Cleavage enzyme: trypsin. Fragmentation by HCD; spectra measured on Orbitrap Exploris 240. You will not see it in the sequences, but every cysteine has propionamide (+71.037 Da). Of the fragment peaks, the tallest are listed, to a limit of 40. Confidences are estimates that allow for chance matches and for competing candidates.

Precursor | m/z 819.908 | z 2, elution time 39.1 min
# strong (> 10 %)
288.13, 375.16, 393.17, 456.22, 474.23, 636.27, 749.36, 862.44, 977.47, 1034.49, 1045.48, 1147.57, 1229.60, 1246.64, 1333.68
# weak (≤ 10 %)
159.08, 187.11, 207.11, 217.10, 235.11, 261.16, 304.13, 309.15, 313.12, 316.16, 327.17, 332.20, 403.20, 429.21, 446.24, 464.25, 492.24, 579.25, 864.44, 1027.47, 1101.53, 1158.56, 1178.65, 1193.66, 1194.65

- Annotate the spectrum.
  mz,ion
579.25,y5
636.27,y6 +G
749.36,y7 +L
862.44,y8 +I
977.47,y9 +D
1034.49,y10 +G
1147.57,y11 +L
1246.64,y12 +V
1333.68,y13 +S
159.08,b2 +AS
393.17,b4 +FS
288.13,b3-H2O
375.16,b4-H2O
474.23,b5-H2O
187.11,int. SV
207.11,int. SF-CO
217.10,int. SF-H2O
235.11,int. SF

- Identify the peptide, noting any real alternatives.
  ASFSVLGDILGSAMRD
How sure: 0.99

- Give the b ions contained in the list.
  b2 and b4.

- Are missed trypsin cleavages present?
  1 left uncut: after R15.